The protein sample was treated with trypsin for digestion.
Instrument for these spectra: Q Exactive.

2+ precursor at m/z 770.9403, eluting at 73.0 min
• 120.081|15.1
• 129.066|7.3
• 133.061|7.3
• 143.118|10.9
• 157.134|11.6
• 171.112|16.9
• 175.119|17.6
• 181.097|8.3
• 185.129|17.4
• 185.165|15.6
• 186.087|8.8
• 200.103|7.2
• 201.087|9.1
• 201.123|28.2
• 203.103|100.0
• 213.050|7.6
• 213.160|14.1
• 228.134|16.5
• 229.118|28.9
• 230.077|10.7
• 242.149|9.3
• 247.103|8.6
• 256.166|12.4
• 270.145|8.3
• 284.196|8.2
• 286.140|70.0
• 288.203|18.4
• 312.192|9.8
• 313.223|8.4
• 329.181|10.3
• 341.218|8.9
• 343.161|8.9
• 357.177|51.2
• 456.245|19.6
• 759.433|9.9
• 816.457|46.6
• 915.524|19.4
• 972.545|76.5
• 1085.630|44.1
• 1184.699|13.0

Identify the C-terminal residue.
That is arginine (R).

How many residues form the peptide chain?
16 amino acid residues.

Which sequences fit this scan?
DLGAVLGVGGTLAELR (99%)

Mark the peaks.
- 175.119: y1 +R
- 288.203: y2 +L
- 759.433: y7
- 816.457: y8 +G
- 915.524: y9 +V
- 972.545: y10 +G
- 1085.630: y11 +L
- 1184.699: y12 +V
- 229.118: b2 +DL
- 286.140: b3 +G
- 357.177: b4 +A
- 456.245: b5 +V
- 201.123: a2
- 329.181: a4
- 129.066: int GA
- 143.118: int LG-CO
- 157.134: int LA-CO
- 171.112: int LG
- 185.129: int LA
- 185.165: int VL-CO
- 201.087: int AE
- 213.160: int VL
- 228.134: int GAV
- 242.149: int LGA
- 284.196: int AVL
- 341.218: int LGAV

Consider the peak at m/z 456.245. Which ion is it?
The ion at m/z 456.245 is b5, corresponding to the first 5 residues (DLGAV), charge 1+.